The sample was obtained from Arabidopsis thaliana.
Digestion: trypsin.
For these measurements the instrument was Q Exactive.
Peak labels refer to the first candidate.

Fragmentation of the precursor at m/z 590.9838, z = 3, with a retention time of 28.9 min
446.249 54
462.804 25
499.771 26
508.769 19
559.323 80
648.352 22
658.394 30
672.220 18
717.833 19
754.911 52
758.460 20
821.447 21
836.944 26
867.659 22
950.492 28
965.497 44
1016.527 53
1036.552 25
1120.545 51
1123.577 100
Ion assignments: y5 = 559.323, y6 +V = 658.394, y7 +Y = 821.447, y9 +GS = 965.497, y10 +A = 1036.552, y11 +S = 1123.577, y15++ = 754.911, b10 = 950.492
Top candidate: VYSGKISAGSYVLNANK [high]
Theoretical neutral mass: 1769.9312 Da
Mass error: -0.9 ppm
Backbone bonds with an ion: 7 of 16
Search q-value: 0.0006